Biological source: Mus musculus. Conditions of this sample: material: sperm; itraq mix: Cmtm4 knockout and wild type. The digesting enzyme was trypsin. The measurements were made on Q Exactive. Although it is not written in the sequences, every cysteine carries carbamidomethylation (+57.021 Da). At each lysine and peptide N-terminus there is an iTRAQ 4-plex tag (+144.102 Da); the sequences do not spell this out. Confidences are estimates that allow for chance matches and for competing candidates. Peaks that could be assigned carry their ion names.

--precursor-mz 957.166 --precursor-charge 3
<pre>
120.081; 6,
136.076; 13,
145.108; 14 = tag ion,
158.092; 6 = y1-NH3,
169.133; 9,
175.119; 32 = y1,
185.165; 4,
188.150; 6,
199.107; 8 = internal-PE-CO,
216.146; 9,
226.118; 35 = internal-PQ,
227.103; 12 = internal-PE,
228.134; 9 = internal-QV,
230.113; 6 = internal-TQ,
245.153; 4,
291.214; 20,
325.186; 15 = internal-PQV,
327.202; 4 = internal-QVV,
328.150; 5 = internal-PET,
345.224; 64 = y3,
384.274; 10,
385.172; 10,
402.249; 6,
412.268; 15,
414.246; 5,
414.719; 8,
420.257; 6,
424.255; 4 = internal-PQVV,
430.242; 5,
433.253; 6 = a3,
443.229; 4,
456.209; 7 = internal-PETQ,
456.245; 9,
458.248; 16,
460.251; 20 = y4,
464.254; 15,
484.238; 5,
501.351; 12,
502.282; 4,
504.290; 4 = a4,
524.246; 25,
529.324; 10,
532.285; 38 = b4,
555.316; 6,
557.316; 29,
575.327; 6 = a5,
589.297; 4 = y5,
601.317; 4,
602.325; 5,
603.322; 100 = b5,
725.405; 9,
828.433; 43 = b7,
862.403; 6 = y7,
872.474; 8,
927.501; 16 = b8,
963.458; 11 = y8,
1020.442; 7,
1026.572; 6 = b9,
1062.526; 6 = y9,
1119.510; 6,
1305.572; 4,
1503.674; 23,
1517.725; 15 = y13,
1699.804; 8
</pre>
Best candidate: STQAAPQVVLNVPETQVTCLEN(deam)GLR, 0.99
PTMs: deamidation on N22
Theoretical neutral mass: 2868.4773 Da
Cleavages seen: 13 of 24
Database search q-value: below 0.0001
Protein: Mitochondrial-processing peptidase subunit beta (Pmpcb, Q9CXT8)
Protein's organism: Mus musculus
Precursor neutral mass: 2868.476 Da